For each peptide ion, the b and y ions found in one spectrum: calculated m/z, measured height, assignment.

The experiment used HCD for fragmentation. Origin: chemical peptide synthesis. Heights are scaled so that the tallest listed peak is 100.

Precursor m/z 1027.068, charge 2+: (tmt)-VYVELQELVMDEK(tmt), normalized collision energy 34
• 329.239;85 b1+
• 376.276;45 y1+
• 492.302;60 b2+
• 505.318;100 y2+
• 591.370;45 b3+
• 620.345;25 y3+
• 720.413;60 b4+
• 751.386;40 y4+
• 833.497;30 b5+
• 850.454;25 y5+
• 961.556;20 b6+
• 963.538;20 y6+
• 1090.598;20 b7+
• 1092.581;15 y7+
• 1203.682;15 b8+
• 1220.639;10 y8+
• 1302.751;10 b9+
• 1333.724;10 y9+
• 1462.766;5 y10+

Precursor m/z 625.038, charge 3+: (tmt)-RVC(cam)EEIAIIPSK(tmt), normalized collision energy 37
• 280.684;13 y3++
• 376.276;13 y1+
• 387.710;2 b4++
• 452.231;23 b5++
• 463.308;19 y2+
• 508.773;25 b6++
• 544.292;80 b7++
• 560.361;100 y3+
• 600.834;19 b8++
• 657.376;2 b9++
• 673.445;14 y4+
• 774.413;2 b4+
• 786.529;3 y5+
• 857.566;2 y6+
• 903.456;9 b5+
• 1016.540;6 b6+
• 1087.577;34 b7+
• 1200.661;18 b8+
• 1313.745;3 b9+

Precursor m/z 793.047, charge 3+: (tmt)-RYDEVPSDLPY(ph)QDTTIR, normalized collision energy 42
• 175.119;28 y1+
• 193.639;4 b1++
• 288.203;7 y2+
• 303.166;1 y5++
• 332.684;100 b3++
• 367.196;1 y6++
• 386.271;6 b1+
• 389.251;6 y3+
• 397.206;55 b4++
• 446.740;14 b5++
• 490.298;35 y4+
• 495.266;7 b6++
• 537.237;17 y8++
• 538.782;6 b7++
• 549.335;2 b2+
• 596.296;50 b8++
• 605.325;9 y5+
• 652.838;2 b9++
• 664.362;23 b3+
• 733.384;9 y6+
• 793.404;23 b4+
• 892.473;9 b5+
• 976.414;8 y7+
• 1073.466;17 y8+
• 1186.550;4 y9+
• 1191.584;16 b8+

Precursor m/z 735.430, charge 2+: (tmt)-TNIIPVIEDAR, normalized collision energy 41
• 175.119;25 y1+
• 246.156;100 y2+
• 331.218;14 b1+
• 361.183;9 y3+
• 445.261;45 b2+
• 490.226;2 y4+
• 558.345;52 b3+
• 603.310;2 y5+
• 671.429;32 b4+
• 702.378;2 y6+
• 768.482;2 b5+
• 799.431;20 y7+
• 867.550;6 b6+
• 912.515;5 y8+
• 1025.599;2 y9+
• 1139.642;3 y10+
• 1224.704;1 b9+

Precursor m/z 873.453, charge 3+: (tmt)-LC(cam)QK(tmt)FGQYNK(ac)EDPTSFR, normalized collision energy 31
• 175.119;9 y1+
• 322.187;2 y2+
• 343.254;6 b1+
• 409.219;2 y3+
• 494.804;6 b4++
• 503.285;3 b2+
• 568.339;6 b5++
• 596.849;5 b6++
• 607.320;100 y5+
• 631.344;2 b3+
• 660.879;17 b7++
• 722.347;4 y6+
• 742.410;5 b8++
• 799.432;9 b9++
• 851.389;4 y7+
• 884.484;7 b10++
• 949.006;8 b11++
• 1006.519;64 b12++
• 1021.495;3 y8+
• 1135.538;4 y9+
• 1138.552;3 y16++
• 1222.620;3 b16++
• 1298.601;3 y10+

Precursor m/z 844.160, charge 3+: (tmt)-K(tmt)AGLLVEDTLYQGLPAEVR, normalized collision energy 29
• 175.119;9 y1+
• 274.187;25 y2+
• 286.164;3 y5++
• 358.247;6 b3++
• 414.789;28 b4++
• 471.331;53 b5++
• 474.267;3 y4+
• 520.865;44 b6++
• 571.320;56 y5+
• 585.387;38 b7++
• 587.428;6 b1+
• 642.900;100 b8++
• 684.404;47 y6+
• 693.424;94 b9++
• 741.425;72 y7+
• 749.966;59 b10++
• 828.571;9 b4+
• 831.498;28 b11++
• 869.484;50 y8+
• 895.527;25 b12++
• 924.038;31 b13++
• 941.655;12 b5+
• 980.580;16 b14++
• 1032.547;75 y9+
• 1040.723;9 b6+
• 1145.631;19 y10+
• 1169.766;6 b7+
• 1178.680;3 b18++
• 1246.679;19 y11+
• 1284.793;9 b8+
• 1361.706;19 y12+
• 1385.840;6 b9+
• 1490.749;19 y13+
• 1498.925;6 b10+
• 1589.817;9 y14+
• 1661.988;3 b11+
• 1702.901;3 y15+

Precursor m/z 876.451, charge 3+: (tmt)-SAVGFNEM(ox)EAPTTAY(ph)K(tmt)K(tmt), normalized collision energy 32
• 317.202;11 b1+
• 376.276;19 y1+
• 388.239;17 b2+
• 487.308;28 b3+
• 488.785;6 y3++
• 524.304;9 y4++
• 544.329;16 b4+
• 574.828;20 y5++
• 673.878;100 y7++
• 691.398;22 b5+
• 709.396;35 y8++
• 733.534;6 y2+
• 773.918;3 y9++
• 805.441;18 b6+
• 847.435;7 y10++
• 911.957;3 y11++
• 934.483;24 b7+
• 968.978;5 y12++
• 976.563;6 y3+
• 1047.600;7 y4+
• 1071.023;4 y14++
• 1081.519;4 b8+
• 1148.648;5 y5+
• 1210.561;12 b9+
• 1249.696;5 y6+
• 1281.598;20 b10+
• 1346.749;30 y7+
• 1417.786;5 y8+

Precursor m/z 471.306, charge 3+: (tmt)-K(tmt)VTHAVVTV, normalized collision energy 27
• 110.071;1 imm. H
• 118.086;5 y1+
• 219.134;38 y2+
• 318.202;5 y3+
• 417.271;1 y4+
• 462.805;23 b4++
• 498.324;67 b5++
• 547.858;100 b6++
• 597.392;66 b7++
• 647.916;9 b8++

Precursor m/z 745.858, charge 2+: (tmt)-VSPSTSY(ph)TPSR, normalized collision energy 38
• 175.119;43 y1+
• 262.151;6 y2+
• 329.239;100 b1+
• 359.204;34 y3+
• 416.271;78 b2+
• 460.251;8 y4+
• 513.323;2 b3+
• 538.226;2 y9++
• 581.742;1 y10++
• 600.355;8 b4+
• 701.403;12 b5+
• 703.281;3 y5+
• 788.435;9 b6+
• 790.313;6 y6+
• 891.361;6 y7+
• 978.393;10 y8+
• 1031.465;7 b7+
• 1075.446;32 y9+
• 1132.512;9 b8+
• 1162.478;29 y10+

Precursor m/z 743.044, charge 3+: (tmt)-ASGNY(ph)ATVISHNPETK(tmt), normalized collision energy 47
• 301.207;37 b1+
• 352.213;3 y4++
• 376.276;49 y1+
• 388.239;24 b2+
• 445.261;16 b3+
• 477.323;61 y2+
• 559.304;81 b4+
• 606.366;18 y3+
• 703.419;100 y4+
• 802.333;43 b5+
• 817.462;15 y5+
• 873.371;30 b6+
• 954.521;2 y6+
• 974.418;24 b7+
• 1041.553;2 y7+
• 1073.487;10 b8+
• 1186.571;4 b9+

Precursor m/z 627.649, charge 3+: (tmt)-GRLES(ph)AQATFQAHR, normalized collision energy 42
• 175.119;100 y1+
• 222.150;21 b2++
• 287.192;5 b1+
• 312.178;9 y2+
• 343.213;30 b4++
• 383.215;13 y3+
• 511.274;13 y4+
• 526.260;3 b7++
• 658.342;16 y5+
• 685.419;4 b4+
• 759.390;15 y6+
• 830.427;20 y7+
• 958.485;6 y8+
• 1029.522;7 y9+